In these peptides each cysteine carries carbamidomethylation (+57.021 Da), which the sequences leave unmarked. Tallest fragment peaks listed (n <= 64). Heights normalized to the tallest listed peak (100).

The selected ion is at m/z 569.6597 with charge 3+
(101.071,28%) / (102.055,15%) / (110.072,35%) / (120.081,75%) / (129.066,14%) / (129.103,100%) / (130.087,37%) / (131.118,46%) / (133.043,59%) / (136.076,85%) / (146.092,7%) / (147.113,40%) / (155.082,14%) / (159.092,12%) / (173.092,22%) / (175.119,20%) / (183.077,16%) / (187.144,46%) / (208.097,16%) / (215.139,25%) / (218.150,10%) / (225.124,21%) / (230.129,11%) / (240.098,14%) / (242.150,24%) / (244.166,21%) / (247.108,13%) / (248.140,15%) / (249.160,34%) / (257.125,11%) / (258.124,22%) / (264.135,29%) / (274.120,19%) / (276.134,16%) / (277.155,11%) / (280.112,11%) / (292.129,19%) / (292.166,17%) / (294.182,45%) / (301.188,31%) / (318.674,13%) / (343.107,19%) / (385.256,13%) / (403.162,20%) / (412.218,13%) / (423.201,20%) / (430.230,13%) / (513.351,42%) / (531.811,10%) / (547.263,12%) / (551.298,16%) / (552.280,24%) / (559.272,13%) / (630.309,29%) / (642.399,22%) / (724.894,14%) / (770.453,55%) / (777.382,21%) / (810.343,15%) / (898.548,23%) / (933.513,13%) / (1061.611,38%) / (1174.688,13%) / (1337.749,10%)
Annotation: y1-H2O 129.10; Y immonium 136.08; y6 770.45; y4 513.35; y1 147.11; y8 1061.61; y1-NH3 130.09; Q immonium 101.07; b2 242.15; y7 898.55; y5 642.40; b2-NH3 225.12; E immonium 102.06; y11-NH3++ 724.89; y9 1174.69; y10 1337.75
Sequence: IQQYIYKQEPIRK
Probability correct: 99%
Runners-up: nothing close
Mods: none; Chemical formula: C79H127N21O21; Error: +3.4 ppm; Explained intensity: 36%; Backbone bonds with an ion: 9 of 12; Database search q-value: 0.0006; Protein: SMB domain-containing protein (F6VTD3); Position in protein: 234-246; Taxon: Equus caballus

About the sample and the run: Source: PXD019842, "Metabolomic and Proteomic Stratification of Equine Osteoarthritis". The sample analysed here came from Equus caballus. The sample: material: synovial fluid; extract: native (no depletion). Proteins were subjected to digestion with trypsin. Spectra were acquired on Q Exactive.